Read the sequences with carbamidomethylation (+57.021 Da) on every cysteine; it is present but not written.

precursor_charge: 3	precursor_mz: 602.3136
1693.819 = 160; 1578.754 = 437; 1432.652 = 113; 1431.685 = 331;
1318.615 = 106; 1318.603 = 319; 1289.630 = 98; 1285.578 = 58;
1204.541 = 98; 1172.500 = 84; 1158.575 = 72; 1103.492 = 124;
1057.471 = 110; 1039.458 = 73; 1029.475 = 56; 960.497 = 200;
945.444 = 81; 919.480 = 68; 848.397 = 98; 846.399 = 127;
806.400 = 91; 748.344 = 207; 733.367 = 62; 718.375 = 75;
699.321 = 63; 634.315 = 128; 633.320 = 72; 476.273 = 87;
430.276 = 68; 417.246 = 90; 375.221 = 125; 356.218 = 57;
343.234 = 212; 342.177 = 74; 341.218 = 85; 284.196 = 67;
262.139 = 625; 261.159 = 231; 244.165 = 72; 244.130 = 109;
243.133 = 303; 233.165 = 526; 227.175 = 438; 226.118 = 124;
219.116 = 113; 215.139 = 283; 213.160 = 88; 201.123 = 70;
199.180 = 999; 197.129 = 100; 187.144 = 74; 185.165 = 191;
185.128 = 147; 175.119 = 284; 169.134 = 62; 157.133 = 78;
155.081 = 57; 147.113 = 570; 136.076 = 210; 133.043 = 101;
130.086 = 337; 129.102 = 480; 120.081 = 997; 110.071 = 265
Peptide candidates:
1. ILFLCGRPDQETIDK (confidence 99%)
Chemical formula: C79H129N21O25S | Calculated monoisotopic mass: 1803.9189 Da | Precursor error: +0.0 ppm | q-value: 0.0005 | Precursor neutral mass: 1803.919 Da
Assignments:
  120.08 F immonium
  129.10 y1-H2O
  130.09 y1-NH3
  133.04 C(cam) immonium
  147.11 y1
  187.14 internal TI-CO
  197.13 internal TI-H2O
  199.18 a2
  215.14 internal TI
  227.18 b2
  233.17 internal LF-CO
  244.13 y2-H2O
  261.16 internal LF
  262.14 y2
  375.22 y3
  476.27 y4
  733.37 y6
  848.40 y7
  945.44 y8
  1158.58 y10
  1318.60 y11
  1431.69 y12
  1578.75 y13

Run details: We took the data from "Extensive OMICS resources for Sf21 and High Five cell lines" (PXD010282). The study covers Spodoptera frugiperda and Trichoplusia ni. Sample conditions: strain: Sf21; material: cells; extract: tryptic peptides, high pH reversed-phase prefractionated; method: MaxQuant Andromeda peak list, HCD FTMS. Protease: trypsin. Charge deconvolution was applied to those fragments whose charge was readable.